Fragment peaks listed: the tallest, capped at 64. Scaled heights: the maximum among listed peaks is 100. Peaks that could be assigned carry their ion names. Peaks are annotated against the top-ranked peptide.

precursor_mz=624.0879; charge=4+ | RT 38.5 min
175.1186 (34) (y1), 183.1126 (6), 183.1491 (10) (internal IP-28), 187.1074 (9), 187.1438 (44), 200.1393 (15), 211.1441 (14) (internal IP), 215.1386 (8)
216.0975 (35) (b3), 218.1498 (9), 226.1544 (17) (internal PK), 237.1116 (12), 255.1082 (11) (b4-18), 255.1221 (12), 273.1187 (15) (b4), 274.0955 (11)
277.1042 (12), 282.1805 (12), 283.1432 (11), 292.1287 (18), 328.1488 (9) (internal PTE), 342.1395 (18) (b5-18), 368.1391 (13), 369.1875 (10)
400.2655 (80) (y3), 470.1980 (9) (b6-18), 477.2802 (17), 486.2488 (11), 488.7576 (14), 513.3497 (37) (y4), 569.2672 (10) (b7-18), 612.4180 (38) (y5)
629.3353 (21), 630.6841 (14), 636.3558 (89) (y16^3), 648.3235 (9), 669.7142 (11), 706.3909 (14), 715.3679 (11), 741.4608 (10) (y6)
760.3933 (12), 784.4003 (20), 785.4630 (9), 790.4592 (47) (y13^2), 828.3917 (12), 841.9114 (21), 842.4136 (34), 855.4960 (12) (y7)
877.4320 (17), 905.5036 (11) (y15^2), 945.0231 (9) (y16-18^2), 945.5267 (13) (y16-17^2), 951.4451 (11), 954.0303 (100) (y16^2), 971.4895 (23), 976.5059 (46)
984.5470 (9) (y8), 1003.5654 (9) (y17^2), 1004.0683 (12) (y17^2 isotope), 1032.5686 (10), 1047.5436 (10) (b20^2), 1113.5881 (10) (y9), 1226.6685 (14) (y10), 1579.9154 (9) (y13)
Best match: AGSGSQVPTEPKKLEENEVIPKR (confident, 99%)
Chemical formula: C107H181N31O37 | Calculated mass: 2492.3235 Da | Error: -0.4 ppm | Matched intensity: 57% | Backbone bonds with an ion: 15 of 22 | Source protein: Syndecan-4 (SDC4, P31431) | Protein positions: 93-115 | Organism: Homo sapiens | Residues whose order the peaks leave open: A1-S3, S5-Q6, T9-E10, P11-K13, P21-K22

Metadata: The sample originates from Homo sapiens. Conditions of this sample: strain: MDA-MB-231; material: conditioned medium (secretome); method: SILAC, Q Exactive. The protease used was trypsin. Ions fragmented via HCD.